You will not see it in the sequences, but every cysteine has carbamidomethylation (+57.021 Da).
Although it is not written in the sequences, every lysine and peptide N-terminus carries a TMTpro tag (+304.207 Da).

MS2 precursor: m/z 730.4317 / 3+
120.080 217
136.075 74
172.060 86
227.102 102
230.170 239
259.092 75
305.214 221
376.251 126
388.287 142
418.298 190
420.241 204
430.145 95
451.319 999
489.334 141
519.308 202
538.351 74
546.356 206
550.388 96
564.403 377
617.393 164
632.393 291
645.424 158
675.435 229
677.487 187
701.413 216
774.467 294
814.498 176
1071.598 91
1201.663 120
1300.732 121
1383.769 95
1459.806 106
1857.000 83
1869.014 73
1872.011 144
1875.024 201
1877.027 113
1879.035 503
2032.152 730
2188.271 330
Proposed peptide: IFLEFERVESAIK (confidence 0.90)
Mods: only the fixed ones | Bond coverage: 3 of 12 | Protein: Splicing factor 45 (Rbm17, Q8JZX4) | Residues: 359-371 | Taxon: Mus musculus | Precursor neutral mass: 2188.273 Da
Labelled peaks:
120.080 217 imm. F
136.075 74 n/a
172.060 86 n/a
227.102 102 n/a
230.170 239 n/a
259.092 75 n/a
305.214 221 whole tag
376.251 126 n/a
388.287 142 n/a
418.298 190 b1
420.241 204 n/a
430.145 95 n/a
451.319 999 y1
489.334 141 n/a
519.308 202 n/a
538.351 74 n/a
546.356 206 n/a
550.388 96 n/a
564.403 377 y2
617.393 164 n/a
632.393 291 n/a
645.424 158 n/a
675.435 229 n/a
677.487 187 n/a
701.413 216 n/a
774.467 294 n/a
814.498 176 n/a
1071.598 91 n/a
1201.663 120 n/a
1300.732 121 n/a
1383.769 95 n/a
1459.806 106 n/a
1857.000 83 n/a
1869.014 73 n/a
1872.011 144 n/a
1875.024 201 n/a
1877.027 113 n/a
1879.035 503 n/a
2032.152 730 n/a
2188.271 330 n/a

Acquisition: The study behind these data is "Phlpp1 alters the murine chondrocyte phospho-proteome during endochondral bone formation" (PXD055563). Derived from Mus musculus. The sample: material: chondrocytes; extract: total protein (unenriched); fraction: 09. The digesting enzyme was trypsin. Run on Orbitrap Fusion Lumos.